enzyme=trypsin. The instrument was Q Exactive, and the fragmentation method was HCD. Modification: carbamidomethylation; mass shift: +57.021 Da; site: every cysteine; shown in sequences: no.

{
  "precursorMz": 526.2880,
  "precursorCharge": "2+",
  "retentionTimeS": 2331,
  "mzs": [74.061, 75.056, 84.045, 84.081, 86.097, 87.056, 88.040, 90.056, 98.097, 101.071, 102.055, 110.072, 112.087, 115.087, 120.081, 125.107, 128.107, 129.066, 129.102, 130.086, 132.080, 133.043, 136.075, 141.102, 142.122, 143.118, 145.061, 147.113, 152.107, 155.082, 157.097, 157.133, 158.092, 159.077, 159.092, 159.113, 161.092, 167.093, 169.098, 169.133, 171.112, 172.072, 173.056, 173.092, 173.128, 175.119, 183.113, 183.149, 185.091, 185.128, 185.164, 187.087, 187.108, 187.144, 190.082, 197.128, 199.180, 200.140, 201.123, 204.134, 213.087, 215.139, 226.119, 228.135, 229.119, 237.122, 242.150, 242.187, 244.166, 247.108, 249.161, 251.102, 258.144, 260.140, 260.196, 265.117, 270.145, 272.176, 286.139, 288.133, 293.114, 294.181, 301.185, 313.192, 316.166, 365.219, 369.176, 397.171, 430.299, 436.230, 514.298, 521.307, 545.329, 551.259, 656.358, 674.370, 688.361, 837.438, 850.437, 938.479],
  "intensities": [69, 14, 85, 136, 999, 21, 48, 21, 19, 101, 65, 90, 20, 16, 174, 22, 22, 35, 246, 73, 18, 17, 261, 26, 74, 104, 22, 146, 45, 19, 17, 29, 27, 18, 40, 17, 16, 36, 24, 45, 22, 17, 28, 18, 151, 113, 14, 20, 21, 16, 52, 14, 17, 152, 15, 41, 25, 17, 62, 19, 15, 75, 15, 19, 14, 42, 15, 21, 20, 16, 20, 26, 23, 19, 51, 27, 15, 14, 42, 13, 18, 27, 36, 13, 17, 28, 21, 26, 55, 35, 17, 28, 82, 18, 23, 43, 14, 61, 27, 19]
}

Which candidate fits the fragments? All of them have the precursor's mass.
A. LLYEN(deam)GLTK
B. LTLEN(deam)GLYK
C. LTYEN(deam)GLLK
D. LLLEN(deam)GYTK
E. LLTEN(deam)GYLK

C fits best.

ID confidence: 99%
What each peak is: 74.06 -> imm T, 84.05 -> imm E-18, 84.08 -> imm K-17, 86.10 -> imm L/I, 102.06 -> imm E, 129.10 -> y(1)-18, 130.09 -> y(1)-17, 136.08 -> imm Y, 147.11 -> y(1), 187.14 -> a(2), 197.13 -> b(2)-18, 215.14 -> b(2), 242.19 -> y(2)-18, 260.20 -> y(2), 286.14 -> int N(deam)GL, 430.30 -> y(4), 545.33 -> y(5), 656.36 -> y(6)-18, 674.37 -> y(6), 837.44 -> y(7), 938.48 -> y(8)